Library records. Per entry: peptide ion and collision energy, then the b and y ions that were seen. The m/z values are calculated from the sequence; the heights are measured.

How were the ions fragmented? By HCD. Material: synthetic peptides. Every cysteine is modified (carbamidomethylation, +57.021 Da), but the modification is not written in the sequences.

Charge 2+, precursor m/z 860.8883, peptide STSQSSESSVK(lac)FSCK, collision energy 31
147.113 | 100 [y1]
189.087 | 39 [b2]
404.178 | 33 [b4]
707.284 | 21 [b7]
741.360 | 4 [y5]
766.849 | 3 [y13²⁺]
787.836 | 44 [b14²⁺]
1180.533 | 9 [b11]

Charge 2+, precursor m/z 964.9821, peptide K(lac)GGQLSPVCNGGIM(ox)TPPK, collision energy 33
147.113 | 100 [y1]
244.166 | 39 [y2]
258.145 | 62 [b2]
315.166 | 87 [b3]
341.218 | 42 [y3]
443.225 | 33 [b4]
556.309 | 41 [b5]
864.924 | 31 [y17²⁺]

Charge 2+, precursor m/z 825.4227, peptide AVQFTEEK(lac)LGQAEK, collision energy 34
147.113 | 24 [y1]
171.113 | 50 [b2]
276.155 | 15 [y2]
299.171 | 78 [b3]
347.193 | 32 [y3]
446.240 | 9 [b4]
475.251 | 13 [y4]
532.273 | 100 [y5]
547.287 | 4 [b5]
645.357 | 55 [y6]
845.473 | 41 [y7]
974.515 | 42 [y8]
1005.489 | 4 [b8]
1103.558 | 47 [y9]
1204.606 | 78 [y10]
1351.674 | 57 [y11]
1479.733 | 6 [y12]

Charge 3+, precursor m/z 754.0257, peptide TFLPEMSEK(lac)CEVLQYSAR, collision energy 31
175.119 | 78 [y1]
246.156 | 9 [y2]
249.123 | 98 [b2]
312.659 | 14 [y5²⁺]
333.188 | 18 [y3]
362.207 | 45 [b3]
496.251 | 100 [y4]
624.310 | 61 [y5]
727.851 | 12 [y11²⁺]
737.394 | 90 [y6]
806.375 | 13 [b7]
836.462 | 22 [y7]
1007.960 | 12 [b16²⁺]

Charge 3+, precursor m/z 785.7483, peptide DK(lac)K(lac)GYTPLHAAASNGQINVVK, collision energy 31
147.113 | 36 [y1]
173.128 | 42 [y3²⁺]
246.181 | 28 [y2]
316.150 | 100 [b2]
345.250 | 13 [y3]
379.232 | 1 [y7²⁺]
459.293 | 22 [y4]
515.288 | 1 [y10²⁺]
516.266 | 82 [b3]
572.377 | 11 [y5]
573.288 | 9 [b4]
654.855 | 20 [y13²⁺]
700.435 | 3 [y6]
711.397 | 2 [y14²⁺]
742.873 | 1 [b13²⁺]
757.457 | 9 [y7]
759.923 | 64 [y15²⁺]
810.447 | 26 [y16²⁺]
871.500 | 16 [y8]
891.979 | 3 [y17²⁺]
920.489 | 76 [y18²⁺]
934.452 | 1 [b7]
948.976 | 2 [b17²⁺]
958.532 | 28 [y9]
1020.547 | 38 [y19²⁺]
1029.569 | 33 [y10]
1047.536 | 6 [b8]
1100.606 | 39 [y11]
1105.066 | 1 [b20²⁺]
1171.643 | 47 [y12]
1308.702 | 25 [y13]
1326.669 | 4 [b11]
1518.839 | 6 [y15]
1619.886 | 1 [y16]

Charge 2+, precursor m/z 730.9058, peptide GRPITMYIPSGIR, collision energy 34
175.119 | 67 [y1]
214.130 | 36 [b2]
288.203 | 14 [y2]
403.232 | 5 [y7²⁺]
529.309 | 19 [y5]
624.344 | 7 [y11²⁺]
642.393 | 8 [y6]
805.457 | 8 [y7]
819.418 | 16 [b7]
932.502 | 23 [b8]
936.497 | 14 [y8]
1037.545 | 26 [y9]
1150.629 | 8 [y10]
1173.609 | 7 [b11]
1247.682 | 100 [y11]
1286.693 | 11 [b12]

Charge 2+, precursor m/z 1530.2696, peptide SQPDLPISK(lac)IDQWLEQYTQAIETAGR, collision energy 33
175.119 | 20 [y1]
216.098 | 83 [b2]
232.140 | 35 [y2]
303.178 | 34 [y3]
313.151 | 3 [b3]
404.225 | 68 [y4]
428.178 | 13 [b4]
533.268 | 100 [y5]
541.262 | 23 [b5]
638.314 | 8 [b6]
646.352 | 55 [y6]
717.389 | 81 [y7]
751.398 | 6 [b7]
845.448 | 41 [y8]
946.495 | 79 [y9]
1038.547 | 9 [b9]
1109.559 | 70 [y10]
1111.558 | 5 [y18²⁺]
1151.631 | 5 [b10]
1237.617 | 71 [y11]
1266.658 | 3 [b11]
1366.660 | 82 [y12]
1479.744 | 76 [y13]
1665.823 | 43 [y14]
1793.882 | 28 [y15]
1908.909 | 37 [y16]